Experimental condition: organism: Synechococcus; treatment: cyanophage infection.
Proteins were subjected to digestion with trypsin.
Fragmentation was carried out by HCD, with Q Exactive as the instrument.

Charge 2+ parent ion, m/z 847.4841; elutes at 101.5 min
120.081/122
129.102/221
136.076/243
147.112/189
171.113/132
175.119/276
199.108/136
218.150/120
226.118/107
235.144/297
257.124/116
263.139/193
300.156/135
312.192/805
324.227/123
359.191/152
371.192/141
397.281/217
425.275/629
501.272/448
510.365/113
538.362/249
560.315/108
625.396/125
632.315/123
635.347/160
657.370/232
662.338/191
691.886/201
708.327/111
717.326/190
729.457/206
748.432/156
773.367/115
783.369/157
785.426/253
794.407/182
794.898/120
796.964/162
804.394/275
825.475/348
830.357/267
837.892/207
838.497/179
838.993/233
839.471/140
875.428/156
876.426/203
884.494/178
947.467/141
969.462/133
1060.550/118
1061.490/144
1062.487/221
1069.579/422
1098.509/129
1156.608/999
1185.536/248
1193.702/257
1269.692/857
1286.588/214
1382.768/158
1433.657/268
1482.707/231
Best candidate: TPLIISGQVQRPQEK
Probability correct: 99%
Elemental formula: C74H128N22O23; Calculated mass: 1692.9523 Da; Explained intensity: 51%; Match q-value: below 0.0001; Order taken from the database: G7-Q8, P12-E14
Annotation: 1156.608 (y10) | 1269.692 (y11) | 312.192 (b3) | 425.275 (b4) | 501.272 (y4) | 1069.579 (y9) | 1193.702 (b11) | 785.426 (y6) | 538.362 (b5) | 657.370 (y5) | 129.102 (y1-H2O) | 397.281 (a4) | 691.886 (y12^2) | 147.112 (y1) | 884.494 (y7) | 796.964 (y14^2) | 635.347 (y11^2) | 1382.768 (y12) | 748.432 (y13^2) | 199.108 (b2) | 171.113 (a2) | 625.396 (b6) | 324.227 (int. PLI) | 510.365 (a5) | 226.118 (int. PQ)